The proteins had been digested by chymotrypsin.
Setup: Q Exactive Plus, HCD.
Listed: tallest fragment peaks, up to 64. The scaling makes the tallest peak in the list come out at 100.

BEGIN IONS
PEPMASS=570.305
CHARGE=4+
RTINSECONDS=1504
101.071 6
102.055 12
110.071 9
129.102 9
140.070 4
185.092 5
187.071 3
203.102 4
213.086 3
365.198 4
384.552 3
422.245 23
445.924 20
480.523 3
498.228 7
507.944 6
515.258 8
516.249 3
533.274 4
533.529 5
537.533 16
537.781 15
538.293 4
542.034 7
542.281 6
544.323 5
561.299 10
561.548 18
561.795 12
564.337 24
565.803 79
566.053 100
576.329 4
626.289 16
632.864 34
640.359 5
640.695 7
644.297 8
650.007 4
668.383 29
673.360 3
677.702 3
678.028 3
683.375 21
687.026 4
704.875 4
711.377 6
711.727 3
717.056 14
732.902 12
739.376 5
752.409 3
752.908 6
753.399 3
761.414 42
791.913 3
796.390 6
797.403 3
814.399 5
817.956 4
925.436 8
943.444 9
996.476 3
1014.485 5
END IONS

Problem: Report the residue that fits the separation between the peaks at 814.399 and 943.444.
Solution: The step is 129.045; glutamate (E) has residue mass 129.043 and matches it.

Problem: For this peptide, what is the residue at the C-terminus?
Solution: Leucine or isoleucine (L/I).

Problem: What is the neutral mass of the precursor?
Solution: Neutral mass = 4 × (m/z − 1.00728) = 2277.191 Da.

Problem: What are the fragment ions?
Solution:
Q immonium	101.071
a_1	102.055
H immonium	110.071
int(GE)	187.071
a_2	203.102
b_2-H2O	213.086
y_10³⁺	422.245
y_11³⁺	445.924
y_16⁴⁺	480.523
b_4-H2O	498.228
y_13³⁺	507.944
int(TERQ)	515.258
y_4	544.323
y_9²⁺	564.337
parent-H2O⁴⁺	565.803
parent-NH3⁴⁺	566.053
b_5-H2O	626.289
y_10²⁺	632.864
y_16³⁺	640.359
y_16³⁺ isotope	640.695
b_5	644.297
y_11²⁺	668.383
y_5	673.360
y_17³⁺	683.375
y_18³⁺	717.056
y_12²⁺	732.902
b_13²⁺	739.376
y_13-H2O²⁺	752.409
y_13-NH3²⁺	752.908
y_13²⁺	761.414
b_7-H2O	796.390
b_7	814.399
y_14²⁺	817.956
b_8-H2O	925.436
b_8	943.444
b_9-H2O	996.476
b_9	1014.485

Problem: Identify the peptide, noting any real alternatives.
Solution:
1. ETERQLGEAHGRLKEQRQL (prob. 0.99)